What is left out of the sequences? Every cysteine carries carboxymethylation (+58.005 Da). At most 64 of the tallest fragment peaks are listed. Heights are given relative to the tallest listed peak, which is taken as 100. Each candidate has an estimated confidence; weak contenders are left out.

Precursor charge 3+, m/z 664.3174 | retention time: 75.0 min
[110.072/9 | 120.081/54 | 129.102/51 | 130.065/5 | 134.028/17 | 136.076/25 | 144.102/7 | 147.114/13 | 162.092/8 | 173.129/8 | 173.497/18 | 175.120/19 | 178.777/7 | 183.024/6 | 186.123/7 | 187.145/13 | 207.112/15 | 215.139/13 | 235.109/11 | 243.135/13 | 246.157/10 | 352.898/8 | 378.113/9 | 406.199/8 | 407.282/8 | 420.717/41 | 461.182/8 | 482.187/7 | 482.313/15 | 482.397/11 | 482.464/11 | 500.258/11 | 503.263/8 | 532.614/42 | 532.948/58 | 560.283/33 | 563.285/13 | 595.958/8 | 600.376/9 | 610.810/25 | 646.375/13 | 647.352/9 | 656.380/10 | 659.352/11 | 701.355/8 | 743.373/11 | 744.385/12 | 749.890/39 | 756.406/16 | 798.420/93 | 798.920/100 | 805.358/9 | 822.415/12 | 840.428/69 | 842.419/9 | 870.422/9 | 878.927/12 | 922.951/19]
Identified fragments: 120.081 is immonium F; 175.120 is y1; 207.112 is a2; 235.109 is b2; 378.113 is b3-H2O; 420.717 is y8 2+; 532.614 is y15 3+; 532.948 is y15 3+ isotope; 659.352 is internal-PNFTAK; 701.355 is y13 2+; 743.373 is y7; 749.890 is y14 2+; 798.420 is y15 2+; 798.920 is y15 2+ isotope; 822.415 is y8-H2O; 840.428 is y8; 870.422 is y16-NH3 2+; 878.927 is y16 2+
Sequence: FSCPPNFTAKPPASESPR
Posterior probability: 90%
Modified residues: only the fixed ones
Formula: C88H131N23O28S
Monoisotopic mass: 1989.9255 Da
Error: +2.5 ppm
Backbone bonds with an ion: 7 of 17
Source protein: DNA-directed RNA polymerase I subunit RPA34 (POLR1G, O15446)
Location: 12-29
Protein's organism: Homo sapiens
Measured neutral mass: 1989.930 Da
Order taken from the database: F1-S2, N6-K10, P12-P17

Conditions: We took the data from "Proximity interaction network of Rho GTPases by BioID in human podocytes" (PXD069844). Derived from Homo sapiens. Doxycycline-induced BirA-Rho GTPase, 50 uM biotin 16 h, RIPA lysis, streptavidin pulldown, gel stacking band, trypsin digestion, nanoLC 3 h gradient, Orbitrap Fusion HCD, Mascot search. The sample: material: immortalized podocytes, streptavidin pulldown; treatment: BioID bait Cdc42; genotype: wild type. Peptides were generated by digestion with trypsin. The instrument used was Orbitrap Fusion.